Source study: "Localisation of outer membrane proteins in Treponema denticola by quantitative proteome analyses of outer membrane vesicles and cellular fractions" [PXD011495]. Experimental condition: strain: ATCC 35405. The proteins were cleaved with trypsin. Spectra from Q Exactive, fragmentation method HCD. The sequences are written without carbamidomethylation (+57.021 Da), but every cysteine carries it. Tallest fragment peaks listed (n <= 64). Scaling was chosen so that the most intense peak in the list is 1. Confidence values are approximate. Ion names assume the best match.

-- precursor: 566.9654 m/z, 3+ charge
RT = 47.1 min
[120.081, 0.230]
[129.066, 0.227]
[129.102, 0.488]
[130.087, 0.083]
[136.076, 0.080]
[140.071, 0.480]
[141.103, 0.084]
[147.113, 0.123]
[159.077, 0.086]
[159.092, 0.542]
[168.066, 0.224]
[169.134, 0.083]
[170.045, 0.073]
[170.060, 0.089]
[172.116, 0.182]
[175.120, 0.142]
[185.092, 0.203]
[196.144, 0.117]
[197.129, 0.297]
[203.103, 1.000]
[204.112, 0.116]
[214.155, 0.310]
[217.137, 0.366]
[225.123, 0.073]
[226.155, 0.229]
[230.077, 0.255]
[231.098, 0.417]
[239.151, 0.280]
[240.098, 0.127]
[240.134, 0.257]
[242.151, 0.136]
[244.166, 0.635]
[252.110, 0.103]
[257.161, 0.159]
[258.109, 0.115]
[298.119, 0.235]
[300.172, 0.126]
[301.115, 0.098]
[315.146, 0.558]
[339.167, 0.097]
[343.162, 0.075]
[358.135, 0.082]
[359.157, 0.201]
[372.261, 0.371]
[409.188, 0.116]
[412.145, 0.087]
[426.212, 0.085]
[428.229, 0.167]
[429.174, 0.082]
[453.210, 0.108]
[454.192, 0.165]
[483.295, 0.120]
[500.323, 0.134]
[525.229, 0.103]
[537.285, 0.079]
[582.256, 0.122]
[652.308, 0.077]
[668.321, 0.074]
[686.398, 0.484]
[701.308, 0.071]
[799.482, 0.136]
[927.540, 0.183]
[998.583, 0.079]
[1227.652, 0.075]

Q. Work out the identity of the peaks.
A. [(147.113, "y1 +K"), (244.166, "y2 +P"), (372.261, "y3 +K"), (500.323, "y4 +Q"), (686.398, "y5 +W"), (799.482, "y6 +I"), (927.540, "y8 +GA"), (998.583, "y9 +A"), (1227.652, "y11 +ND"), (231.098, "b2 +TE"), (359.157, "b3 +Q"), (701.308, "b6 +IND"), (129.102, "y1-H2O"), (130.087, "y1-NH3"), (226.155, "y2-H2O"), (483.295, "y4-NH3"), (242.151, "y4-NH3++"), (203.103, "a2"), (301.115, "internal NDA"), (343.162, "internal IND"), (358.135, "internal NDAG"), (428.229, "internal IWQ"), (159.092, "imm W")]

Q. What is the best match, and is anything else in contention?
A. TEQINDAGAIWQKPK
Match probability: 99%
Close rivals: -

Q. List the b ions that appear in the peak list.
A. b2, b3 and b6.

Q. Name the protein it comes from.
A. Chaperone protein HtpG (htpG, P61188), residues 236 to 250.